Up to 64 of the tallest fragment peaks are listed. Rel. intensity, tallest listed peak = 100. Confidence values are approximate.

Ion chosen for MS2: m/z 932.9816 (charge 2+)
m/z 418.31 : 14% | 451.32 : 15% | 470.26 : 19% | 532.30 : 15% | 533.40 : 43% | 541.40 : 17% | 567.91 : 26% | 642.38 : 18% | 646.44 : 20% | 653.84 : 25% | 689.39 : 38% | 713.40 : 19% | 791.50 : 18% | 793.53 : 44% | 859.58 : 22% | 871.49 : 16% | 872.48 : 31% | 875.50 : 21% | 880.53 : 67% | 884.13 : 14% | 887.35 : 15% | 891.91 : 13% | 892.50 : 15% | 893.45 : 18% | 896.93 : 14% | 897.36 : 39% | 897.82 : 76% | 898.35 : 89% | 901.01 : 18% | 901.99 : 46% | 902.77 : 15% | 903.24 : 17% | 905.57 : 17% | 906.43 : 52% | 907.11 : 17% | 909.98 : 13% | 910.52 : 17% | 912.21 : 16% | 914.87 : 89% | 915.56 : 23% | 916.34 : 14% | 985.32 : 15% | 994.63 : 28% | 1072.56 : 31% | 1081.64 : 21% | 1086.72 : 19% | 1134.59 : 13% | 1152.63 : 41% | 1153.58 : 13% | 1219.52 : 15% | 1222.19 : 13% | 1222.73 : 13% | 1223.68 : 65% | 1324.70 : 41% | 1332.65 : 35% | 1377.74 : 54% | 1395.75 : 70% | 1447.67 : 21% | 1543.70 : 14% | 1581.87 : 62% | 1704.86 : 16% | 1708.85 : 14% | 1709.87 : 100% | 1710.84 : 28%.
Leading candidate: [TMTpro]-IDLFSGGSAATAWQH
Estimated confidence: secure, 99%
Mods: a TMTpro tag on the N-terminus; Elemental formula: C78[13C]7H126N20[15N]2O25; Calculated mass: 1863.9440 Da; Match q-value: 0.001; Precursor neutral mass: 1863.949 Da
Annotated peaks: y3 +WQH at 470.26, y4 +A at 541.40, y5 +T at 642.38, y6 +A at 713.40, y8 +SA at 871.49, y11 +SGG at 1072.56, y12 +F at 1219.52, y13 +L at 1332.65, y14 +D at 1447.67, b1 +[TMTpro]-I at 418.31, b2 +D at 533.40, b3 +L at 646.44, b4 +F at 793.53, b5 +S at 880.53, b7 +GG at 994.63, b8 +S at 1081.64, b9 +A at 1152.63, b10 +A at 1223.68, b11 +T at 1324.70, b12 +A at 1395.75, b13 +W at 1581.87, b14 +Q at 1709.87, y9-H2O at 910.52, b9-H2O at 1134.59, b12-H2O at 1377.74, b9 iso1 at 1153.58, b14 iso1 at 1710.84

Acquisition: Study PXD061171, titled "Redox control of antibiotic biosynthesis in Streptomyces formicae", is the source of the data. Taxonomy: Streptomyces formicae. Sample conditions: material: whole-cell biomass; medium: SFM agar; time: 5 days growth. The protease used was trypsin. The mass spectrometer used was Orbitrap Eclipse, with CID as the fragmentation method. Fragments were measured at unit resolution, so match them within 0.5 m/z.